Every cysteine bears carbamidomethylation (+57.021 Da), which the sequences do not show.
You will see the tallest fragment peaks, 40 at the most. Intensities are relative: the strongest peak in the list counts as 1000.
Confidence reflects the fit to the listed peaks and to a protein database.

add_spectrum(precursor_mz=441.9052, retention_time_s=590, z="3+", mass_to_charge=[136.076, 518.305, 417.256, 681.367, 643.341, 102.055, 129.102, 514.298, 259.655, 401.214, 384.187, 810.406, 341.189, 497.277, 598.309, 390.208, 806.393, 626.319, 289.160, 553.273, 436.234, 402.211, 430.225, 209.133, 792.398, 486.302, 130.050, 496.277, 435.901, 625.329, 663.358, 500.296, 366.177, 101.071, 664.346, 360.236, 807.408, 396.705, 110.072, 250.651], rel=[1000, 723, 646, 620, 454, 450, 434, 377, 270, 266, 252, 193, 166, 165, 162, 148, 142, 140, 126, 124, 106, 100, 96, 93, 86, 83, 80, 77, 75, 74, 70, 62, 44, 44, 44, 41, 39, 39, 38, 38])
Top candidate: KGSQIEYTGGRK [99%]
Formula: C56H94N18O19
Share of listed intensity explained: 89%
Backbone bonds with an ion: 7 of 11
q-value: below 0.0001
Protein match: Protein disulfide-isomerase (100121753, A0A7M7G6G1)
Position in protein: 109-120
Protein's organism: Nasonia vitripennis
Peak annotations:
* 360.24 = y3+
* 417.26 = y4+
* 209.13 = y4++
* 518.31 = y5+
* 259.66 = y5++
* 681.37 = y6+
* 341.19 = y6++
* 810.41 = y7+
* 598.31 = y11++
* 401.21 = b4+
* 514.30 = b5+
* 643.34 = b6+
* 806.39 = b7+
* 129.10 = y1-H2O+
* 500.30 = y5-H2O+
* 250.65 = y5-H2O++
* 663.36 = y6-H2O+
* 664.35 = y6-NH3+
* 792.40 = y7-H2O+
* 396.71 = y7-H2O++
* 384.19 = b4-NH3+
* 497.28 = b5-NH3+
* 625.33 = b6-H2O+
* 626.32 = b6-NH3+
* 486.30 = a5+
* 435.90 = parent-H2O+++
* 436.23 = parent-NH3+++
* 101.07 = imm(Q)
* 102.06 = imm(E)
* 136.08 = imm(Y)

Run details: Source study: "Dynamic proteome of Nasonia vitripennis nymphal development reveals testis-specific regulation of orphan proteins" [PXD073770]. The biological source of the sample is Nasonia vitripennis. The proteins underwent trypsin digestion. For these measurements the instrument was Q Exactive HF.